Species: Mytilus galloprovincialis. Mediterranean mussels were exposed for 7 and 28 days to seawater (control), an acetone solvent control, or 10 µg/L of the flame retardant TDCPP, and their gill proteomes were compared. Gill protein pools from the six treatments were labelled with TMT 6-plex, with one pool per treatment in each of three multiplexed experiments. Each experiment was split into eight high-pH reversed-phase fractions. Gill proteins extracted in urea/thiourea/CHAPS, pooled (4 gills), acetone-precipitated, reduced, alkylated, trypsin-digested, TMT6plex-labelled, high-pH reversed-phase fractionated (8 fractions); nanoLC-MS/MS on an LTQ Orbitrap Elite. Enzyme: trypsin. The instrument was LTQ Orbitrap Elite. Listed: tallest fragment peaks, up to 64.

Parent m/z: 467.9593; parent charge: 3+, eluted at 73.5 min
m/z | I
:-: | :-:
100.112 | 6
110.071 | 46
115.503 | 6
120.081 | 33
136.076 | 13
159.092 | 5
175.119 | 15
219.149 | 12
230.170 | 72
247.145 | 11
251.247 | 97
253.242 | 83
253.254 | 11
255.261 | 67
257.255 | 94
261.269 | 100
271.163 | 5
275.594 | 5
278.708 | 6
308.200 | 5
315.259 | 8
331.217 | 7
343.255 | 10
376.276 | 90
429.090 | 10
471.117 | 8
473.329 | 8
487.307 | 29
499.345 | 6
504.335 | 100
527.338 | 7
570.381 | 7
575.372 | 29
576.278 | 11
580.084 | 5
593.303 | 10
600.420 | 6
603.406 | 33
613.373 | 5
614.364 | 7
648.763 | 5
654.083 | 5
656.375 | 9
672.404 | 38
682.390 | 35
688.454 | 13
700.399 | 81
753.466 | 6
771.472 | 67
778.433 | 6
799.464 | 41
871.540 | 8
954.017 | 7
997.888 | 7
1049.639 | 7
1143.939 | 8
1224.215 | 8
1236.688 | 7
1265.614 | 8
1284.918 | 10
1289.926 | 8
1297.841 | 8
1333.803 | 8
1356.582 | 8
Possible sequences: {"IRELTSVVQK[TMT6plex]": 0.99}
Modifications: a TMT 6/10/11-plex tag on K10; Elemental formula: C59[13C]4H113N16[15N]O18; Share of listed intensity explained: 39%; Cleavages seen: 5 of 9; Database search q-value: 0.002; Protein's organism: Mytilus galloprovincialis; Observed mass: 1400.856 Da; Residues whose order the peaks leave open: I1-T5
What each peak is:
| m/z | ion |
|---|---|
| 230.170 | whole tag |
| 376.276 | y1 |
| 487.307 | y2-17 |
| 504.335 | y2 |
| 603.406 | y3 |
| 613.373 | b5 |
| 672.404 | a6 |
| 682.390 | b6-18 |
| 700.399 | b6 |
| 771.472 | a7 |
| 799.464 | b7 |